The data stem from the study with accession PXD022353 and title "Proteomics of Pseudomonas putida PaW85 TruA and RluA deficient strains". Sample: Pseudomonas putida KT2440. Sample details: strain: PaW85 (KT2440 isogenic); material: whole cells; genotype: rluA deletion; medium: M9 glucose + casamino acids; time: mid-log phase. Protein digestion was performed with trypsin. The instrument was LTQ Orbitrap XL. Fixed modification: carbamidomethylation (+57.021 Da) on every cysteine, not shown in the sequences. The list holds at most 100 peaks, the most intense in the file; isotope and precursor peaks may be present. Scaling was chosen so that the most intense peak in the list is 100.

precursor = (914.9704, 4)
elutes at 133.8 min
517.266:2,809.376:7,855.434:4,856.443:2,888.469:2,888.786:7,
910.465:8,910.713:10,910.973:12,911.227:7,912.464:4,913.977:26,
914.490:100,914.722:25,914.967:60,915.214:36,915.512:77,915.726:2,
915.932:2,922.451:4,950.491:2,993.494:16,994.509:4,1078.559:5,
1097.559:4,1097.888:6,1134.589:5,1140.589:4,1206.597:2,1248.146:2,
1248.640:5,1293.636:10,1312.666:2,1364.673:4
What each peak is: 809.376 [y7] | 922.451 [y8] | 993.494 [y9] | 1206.597 [y11] | 1293.636 [y12] | 1364.673 [y13] | 1134.589 [y21 2+] | 1248.146 [y24 2+] | 517.266 [b10 2+] | 855.434 [b25 3+] | 888.469 [b26 3+] | 910.465 [precursor-NH3 4+] | 914.722 [precursor 4+] | 910.713 [precursor-NH3 4+ 13C] | 914.967 [precursor 4+ 13C] | 915.214 [precursor 4+ 13C2] | 1248.640 [y24 2+ 13C]
Proposed peptide: HTKPNPMAGVQGGIVEKEAPLHASNVAIFNGETNK selected as M+1 - leaning, 75%; else HTKPNPMAGVQ(deam)GGIVEKEAPLHASNVAIFNGETNK - doubtful, 10%
Organism: Pseudomonas putida
Observed mass: 3655.852 Da (M+1 peak)